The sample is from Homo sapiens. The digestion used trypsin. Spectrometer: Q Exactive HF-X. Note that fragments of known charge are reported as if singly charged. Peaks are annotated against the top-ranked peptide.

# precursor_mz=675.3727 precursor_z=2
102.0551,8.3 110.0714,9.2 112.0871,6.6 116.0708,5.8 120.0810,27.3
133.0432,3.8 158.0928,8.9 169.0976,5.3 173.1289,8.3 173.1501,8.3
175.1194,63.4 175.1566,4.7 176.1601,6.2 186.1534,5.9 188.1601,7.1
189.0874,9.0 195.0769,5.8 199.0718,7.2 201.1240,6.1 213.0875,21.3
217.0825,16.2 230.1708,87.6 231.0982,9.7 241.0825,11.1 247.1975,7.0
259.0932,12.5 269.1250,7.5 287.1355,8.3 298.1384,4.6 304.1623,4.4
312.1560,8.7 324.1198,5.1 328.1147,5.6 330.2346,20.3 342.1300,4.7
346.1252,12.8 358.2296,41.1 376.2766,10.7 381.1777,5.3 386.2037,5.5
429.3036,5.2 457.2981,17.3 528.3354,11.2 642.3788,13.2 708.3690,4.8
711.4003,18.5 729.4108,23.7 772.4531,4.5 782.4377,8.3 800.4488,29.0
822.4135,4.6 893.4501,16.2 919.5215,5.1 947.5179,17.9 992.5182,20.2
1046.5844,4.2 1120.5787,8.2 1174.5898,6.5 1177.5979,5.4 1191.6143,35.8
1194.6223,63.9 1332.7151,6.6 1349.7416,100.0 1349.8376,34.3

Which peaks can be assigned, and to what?
175.1194,y(1)
304.1623,y(2)
708.3690,y(6)
822.4135,y(7)
893.4501,y(8)
992.5182,y(9)
358.2296,b(1)
457.2981,b(2)
528.3354,b(3)
642.3788,b(4)
729.4108,b(5)
800.4488,b(6)
947.5179,b(7)
1046.5844,b(8)
158.0928,y(1)-NH3
287.1355,y(2)-NH3
386.2037,y(3)-NH3
711.4003,b(5)-H2O
782.4377,b(6)-H2O
330.2346,a(1)
429.3036,a(2)
772.4531,a(6)
919.5215,a(7)
1349.7416,precursor
102.0551,immonium E
112.0871,immonium R-NH3
120.0810,immonium F
230.1708,cleaved tag

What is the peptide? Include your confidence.
[+229.1629]-QVANSAFVER
P(correct): 0.99

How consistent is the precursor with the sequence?
The calculated m/z equals 675.3724; accordingly, the error equals +0.5 ppm.